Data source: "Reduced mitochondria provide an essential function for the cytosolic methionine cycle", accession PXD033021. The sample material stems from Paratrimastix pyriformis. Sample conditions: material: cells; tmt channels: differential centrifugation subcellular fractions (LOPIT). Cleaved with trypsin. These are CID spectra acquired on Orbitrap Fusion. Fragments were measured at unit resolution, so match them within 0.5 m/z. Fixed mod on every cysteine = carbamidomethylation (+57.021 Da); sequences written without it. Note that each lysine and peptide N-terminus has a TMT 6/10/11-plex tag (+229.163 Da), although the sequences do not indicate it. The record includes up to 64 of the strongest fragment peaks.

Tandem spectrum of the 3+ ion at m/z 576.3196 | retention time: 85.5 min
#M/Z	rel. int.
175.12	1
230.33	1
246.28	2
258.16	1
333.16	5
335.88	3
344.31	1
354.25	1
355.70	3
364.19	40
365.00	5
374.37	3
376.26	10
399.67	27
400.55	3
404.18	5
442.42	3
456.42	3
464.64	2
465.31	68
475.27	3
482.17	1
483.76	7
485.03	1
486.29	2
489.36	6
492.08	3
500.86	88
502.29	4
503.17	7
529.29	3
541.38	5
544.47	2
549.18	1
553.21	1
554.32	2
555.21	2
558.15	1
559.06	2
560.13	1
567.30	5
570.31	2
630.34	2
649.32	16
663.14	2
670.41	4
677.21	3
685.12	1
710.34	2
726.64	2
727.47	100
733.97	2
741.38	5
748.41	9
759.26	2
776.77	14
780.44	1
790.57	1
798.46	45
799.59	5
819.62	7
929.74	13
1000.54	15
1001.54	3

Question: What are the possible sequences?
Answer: LVVEQMAPQQQAR 99%

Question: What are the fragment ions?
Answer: 246.28 is y2, 374.37 is y3, 502.29 is y4, 630.34 is y5, 727.47 is y6, 364.19 is y6^2+, 399.67 is y7^2+, 529.29 is y9^2+, 442.42 is b2, 541.38 is b3, 670.41 is b4, 929.74 is b6, 1000.54 is b7, 500.86 is b7^2+, 741.38 is b11^2+, 776.77 is b12^2+, 710.34 is y6-NH3, 465.31 is y8^2+ or b6^2+, 798.46 is y7 or b5, 1001.54 is b7 isotope